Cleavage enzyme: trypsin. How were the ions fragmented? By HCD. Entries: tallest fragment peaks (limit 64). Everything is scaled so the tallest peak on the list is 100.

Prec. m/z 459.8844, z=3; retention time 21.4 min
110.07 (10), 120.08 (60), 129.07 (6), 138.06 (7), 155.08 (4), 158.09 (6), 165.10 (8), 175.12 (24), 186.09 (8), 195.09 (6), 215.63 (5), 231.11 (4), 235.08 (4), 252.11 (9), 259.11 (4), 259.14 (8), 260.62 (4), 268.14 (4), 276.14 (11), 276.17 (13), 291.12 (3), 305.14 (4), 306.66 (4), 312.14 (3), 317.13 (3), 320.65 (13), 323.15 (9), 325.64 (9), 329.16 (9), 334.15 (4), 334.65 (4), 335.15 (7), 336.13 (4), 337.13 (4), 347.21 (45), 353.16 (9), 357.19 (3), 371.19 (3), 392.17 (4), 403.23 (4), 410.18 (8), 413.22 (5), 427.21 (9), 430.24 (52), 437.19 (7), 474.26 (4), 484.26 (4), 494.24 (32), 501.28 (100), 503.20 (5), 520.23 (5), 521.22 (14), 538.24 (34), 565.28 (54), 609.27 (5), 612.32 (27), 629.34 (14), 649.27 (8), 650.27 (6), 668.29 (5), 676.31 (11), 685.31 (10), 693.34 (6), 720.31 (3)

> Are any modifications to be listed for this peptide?
Yes: oxidation on M9.

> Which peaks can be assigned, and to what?
y1 (175.12) | y2 (276.17) | y3 (347.21) | y4 (494.24) | y5 (565.28) | y6 (693.34) | b3 (353.16) | b4 (410.18) | b5 (538.24) | b6 (685.31) | y1-NH3 (158.09) | y2-NH3 (259.14) | y3-H2O²⁺ (165.10) | y4-CH4SO (430.24) | y5-CH4SO (501.28) | y6-CH4SO (629.34) | y6-NH3 (676.31) | b3-H2O (335.15) | b3-NH3 (336.13) | b4-H2O (392.17) | b5-H2O (520.23) | b5-NH3 (521.22) | b5-H2O²⁺ (260.62) | b6-NH3 (668.29) | b6-H2O²⁺ (334.15) | b6-NH3²⁺ (334.65) | GQ internal (186.09) | HG internal (195.09) | NH internal (252.11) | QF internal (276.14) | HGQ internal (323.15) | NHGQ internal (437.19) | imm. H (110.07) | imm. F (120.08)

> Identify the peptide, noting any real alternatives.
TNHGQFQAM[Oxidation]ATR (confidence 99%)

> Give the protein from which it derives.
Chorion-specific transcription factor GCMb (GCM2, O75603), residues 346 to 357.

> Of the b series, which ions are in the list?
b3, b4, b5 and b6.

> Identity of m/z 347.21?
m/z 347.21, ion y3, the last 3 residues (ATR), charge 1+.